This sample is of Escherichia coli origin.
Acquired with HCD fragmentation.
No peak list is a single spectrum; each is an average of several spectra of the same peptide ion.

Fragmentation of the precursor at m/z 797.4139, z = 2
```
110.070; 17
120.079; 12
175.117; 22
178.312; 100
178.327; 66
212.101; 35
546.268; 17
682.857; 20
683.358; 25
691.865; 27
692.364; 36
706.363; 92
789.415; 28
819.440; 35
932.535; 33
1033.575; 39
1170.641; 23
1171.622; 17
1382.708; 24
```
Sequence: PNPDHTLLPGMFVR (99%)
Calculated mass: 1592.8133 Da; Share of listed intensity explained: 66%; Source protein: Multidrug efflux pump subunit AcrA (acrA, P0AE06); Protein positions: 281-294; Protein's organism: Escherichia coli
Fragment annotation:
* 110.070 = imm(H)
* 120.079 = imm(F)
* 175.117 = y1
* 212.101 = b2
* 682.857 = y12-H2O++
* 683.358 = y12-H2O++ isotope
* 691.865 = y12++
* 692.364 = y12++ isotope
* 706.363 = y6
* 819.440 = y7
* 932.535 = y8
* 1033.575 = y9
* 1170.641 = y10
* 1382.708 = y12